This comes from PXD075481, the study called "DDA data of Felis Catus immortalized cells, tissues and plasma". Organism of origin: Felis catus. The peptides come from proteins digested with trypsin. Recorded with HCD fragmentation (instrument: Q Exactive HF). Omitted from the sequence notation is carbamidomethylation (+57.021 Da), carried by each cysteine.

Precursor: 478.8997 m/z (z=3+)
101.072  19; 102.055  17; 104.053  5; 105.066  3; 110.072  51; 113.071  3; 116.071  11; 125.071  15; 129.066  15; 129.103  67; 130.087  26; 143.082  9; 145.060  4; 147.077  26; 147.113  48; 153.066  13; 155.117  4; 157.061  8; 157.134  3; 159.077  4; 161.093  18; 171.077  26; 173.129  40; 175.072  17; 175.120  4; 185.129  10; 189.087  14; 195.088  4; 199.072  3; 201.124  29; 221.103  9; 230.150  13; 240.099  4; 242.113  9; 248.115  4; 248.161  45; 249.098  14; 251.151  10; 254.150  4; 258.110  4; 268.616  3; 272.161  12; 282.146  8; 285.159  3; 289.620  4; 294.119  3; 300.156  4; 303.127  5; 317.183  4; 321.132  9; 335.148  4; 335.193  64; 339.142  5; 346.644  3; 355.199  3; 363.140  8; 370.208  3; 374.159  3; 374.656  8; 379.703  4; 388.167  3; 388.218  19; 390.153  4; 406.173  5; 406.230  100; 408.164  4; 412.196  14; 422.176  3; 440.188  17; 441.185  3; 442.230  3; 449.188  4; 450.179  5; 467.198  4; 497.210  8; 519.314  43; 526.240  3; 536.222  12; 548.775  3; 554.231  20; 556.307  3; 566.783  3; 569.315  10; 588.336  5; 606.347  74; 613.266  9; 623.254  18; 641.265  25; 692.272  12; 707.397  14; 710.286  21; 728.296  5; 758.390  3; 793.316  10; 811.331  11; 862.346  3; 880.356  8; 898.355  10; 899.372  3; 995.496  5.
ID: SSQHGGSSTSLASTK
Reliability: high, 99%
Modified residues: none
Formula: C56H95N19O25
Precursor mass error: +1.8 ppm
Matched intensity: 78%
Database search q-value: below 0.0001
Peak annotations: 147.113 = y1+; 248.161 = y2+; 335.193 = y3+; 406.230 = y4+; 519.314 = y5+; 606.347 = y6+; 707.397 = y7+; 995.496 = y11+; 566.783 = y12++; 175.072 = b2+; 303.127 = b3+; 440.188 = b4+; 497.210 = b5+; 554.231 = b6+; 641.265 = b7+; 321.132 = b7++; 728.296 = b8+; 129.103 = y1-H2O+; 130.087 = y1-NH3+; 230.150 = y2-H2O+; 116.071 = y2-NH3++; 317.183 = y3-H2O+; 388.218 = y4-H2O+; 588.336 = y6-H2O+; 157.061 = b2-H2O+; 422.176 = b4-H2O+; 536.222 = b6-H2O+; 268.616 = b6-H2O++; 623.254 = b7-H2O+; 710.286 = b8-H2O+; 811.331 = b9-H2O+; 406.173 = b9-H2O++; 450.179 = b10-NH3++; 147.077 = a2+; 412.196 = a4+; 526.240 = a6+; 613.266 = a7+; 145.060 = GS internal; 157.134 = LA-CO internal; 159.077 = AS internal; 161.093 = ST-CO internal; 171.077 = ST-H2O internal; 173.129 = SL-CO internal; 185.129 = LA internal; 189.087 = ST internal; 195.088 = HG internal; 201.124 = SL internal; 254.150 = SLA-H2O internal; 272.161 = SLA internal; 339.142 = HGGS internal; 101.072 = imm Q; 110.072 = imm H